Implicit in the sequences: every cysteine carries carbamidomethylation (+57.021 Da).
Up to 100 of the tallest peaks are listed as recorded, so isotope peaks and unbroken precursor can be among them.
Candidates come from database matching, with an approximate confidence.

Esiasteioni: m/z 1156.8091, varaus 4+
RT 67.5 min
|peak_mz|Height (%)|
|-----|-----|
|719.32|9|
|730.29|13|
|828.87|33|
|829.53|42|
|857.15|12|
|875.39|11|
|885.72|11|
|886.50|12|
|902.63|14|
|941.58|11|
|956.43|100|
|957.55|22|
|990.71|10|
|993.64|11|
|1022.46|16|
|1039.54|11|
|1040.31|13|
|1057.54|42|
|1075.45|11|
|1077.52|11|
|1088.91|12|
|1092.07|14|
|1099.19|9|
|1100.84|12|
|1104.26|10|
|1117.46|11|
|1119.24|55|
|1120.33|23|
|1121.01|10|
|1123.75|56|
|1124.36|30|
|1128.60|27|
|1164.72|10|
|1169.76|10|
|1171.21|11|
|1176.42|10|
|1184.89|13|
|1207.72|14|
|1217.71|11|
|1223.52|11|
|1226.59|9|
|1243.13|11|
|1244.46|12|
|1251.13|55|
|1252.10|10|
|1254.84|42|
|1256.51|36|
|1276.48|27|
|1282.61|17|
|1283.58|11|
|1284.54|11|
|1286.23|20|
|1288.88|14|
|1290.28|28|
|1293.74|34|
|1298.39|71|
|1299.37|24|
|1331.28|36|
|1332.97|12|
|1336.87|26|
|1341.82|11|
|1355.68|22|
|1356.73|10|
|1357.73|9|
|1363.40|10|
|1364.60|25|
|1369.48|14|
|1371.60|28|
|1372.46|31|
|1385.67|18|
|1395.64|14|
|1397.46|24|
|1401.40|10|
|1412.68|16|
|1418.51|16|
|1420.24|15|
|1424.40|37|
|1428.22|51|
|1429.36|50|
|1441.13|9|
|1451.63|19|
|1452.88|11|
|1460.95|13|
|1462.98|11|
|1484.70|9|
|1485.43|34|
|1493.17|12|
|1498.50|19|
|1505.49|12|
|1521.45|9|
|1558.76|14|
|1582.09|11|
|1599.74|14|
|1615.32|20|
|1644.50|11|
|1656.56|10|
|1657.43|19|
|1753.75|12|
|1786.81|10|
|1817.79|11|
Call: ILEDM(ox)QEEDYLNFILFSGDVSTWKEHLVQATPENLQEAR (confidence 99%)
PTMs: oxidation on M5
Formula: C205H311N51O69S
Calculated mass: 4623.2115 Da
Precursor mass error: -0.9 ppm
Backbone bonds with an ion: 16 of 38
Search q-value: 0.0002
Organism: Homo sapiens
Precursor neutral mass: 4623.207 Da
Residues whose order the peaks leave open: I1-Q6, E8-Y10, N12-F13, G18-V20, S21-L27, P32-E33, N34-R39
Peak annotations: y6 = 730.29, y8 = 956.43, y9 = 1057.54, y10 = 1128.60, y11 = 1256.51, y12 = 1355.68, y19++ = 1119.24, y22++ = 1254.84, y23++ = 1298.39, y24++ = 1371.60, y25++ = 1428.22, y26++ = 1484.70, y28++ = 1615.32, y33+++ = 1293.74, b7 = 875.39, b10 = 1282.61, b11 = 1395.64, b13 = 1656.56, b28+++ = 1123.75, y8 isotope = 957.55, b10 isotope = 1283.58, y12 isotope = 1356.73

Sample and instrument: Organism of origin: Homo sapiens. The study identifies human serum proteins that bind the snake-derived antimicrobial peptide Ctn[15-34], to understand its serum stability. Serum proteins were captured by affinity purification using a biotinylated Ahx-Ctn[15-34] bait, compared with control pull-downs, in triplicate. The protease used was trypsin. How were the spectra acquired? On LTQ Orbitrap Velos, using CID. Fragments were measured at unit resolution, so match them within 0.5 m/z.